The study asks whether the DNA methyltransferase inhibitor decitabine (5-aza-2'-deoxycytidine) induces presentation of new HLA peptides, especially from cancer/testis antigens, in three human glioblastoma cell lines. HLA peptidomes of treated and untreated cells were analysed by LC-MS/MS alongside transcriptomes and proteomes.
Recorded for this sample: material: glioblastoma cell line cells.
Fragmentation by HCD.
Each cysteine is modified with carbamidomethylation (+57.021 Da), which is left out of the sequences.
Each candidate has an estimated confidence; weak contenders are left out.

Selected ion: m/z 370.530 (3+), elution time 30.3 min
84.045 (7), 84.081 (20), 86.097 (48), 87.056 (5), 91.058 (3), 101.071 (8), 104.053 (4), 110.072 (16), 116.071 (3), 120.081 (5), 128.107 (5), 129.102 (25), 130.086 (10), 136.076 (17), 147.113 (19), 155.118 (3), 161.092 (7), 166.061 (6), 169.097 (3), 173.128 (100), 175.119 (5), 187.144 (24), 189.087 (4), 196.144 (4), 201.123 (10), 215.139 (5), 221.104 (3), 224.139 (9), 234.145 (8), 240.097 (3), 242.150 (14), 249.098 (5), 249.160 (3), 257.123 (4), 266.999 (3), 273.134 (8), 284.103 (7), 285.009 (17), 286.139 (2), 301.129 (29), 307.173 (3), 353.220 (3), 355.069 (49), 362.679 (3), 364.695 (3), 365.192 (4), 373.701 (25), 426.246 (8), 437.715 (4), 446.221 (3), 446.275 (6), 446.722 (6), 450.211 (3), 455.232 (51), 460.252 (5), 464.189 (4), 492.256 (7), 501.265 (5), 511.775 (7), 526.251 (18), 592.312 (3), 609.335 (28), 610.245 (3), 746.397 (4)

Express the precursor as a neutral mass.
The value is 1108.568 Da, the product of (m/z − 1.00728) and 3.

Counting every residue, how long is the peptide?
Residue count: 9.

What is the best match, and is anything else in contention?
* SIYHYGNKK 99%

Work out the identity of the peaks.
84.081: K-NH3 immonium; 86.097: L/I immonium; 87.056: N immonium; 110.072: H immonium; 129.102: y1-H2O+; 130.086: y1-NH3+; 136.076: Y immonium; 147.113: y1+; 173.128: a2+; 201.123: b2+; 273.134: YH-CO internal; 301.129: YH internal; 373.701: y6++; 446.275: y4+; 446.722: y7-NH3++; 455.232: y7++; 511.775: y8++; 592.312: y5-NH3+; 609.335: y5+; 746.397: y6+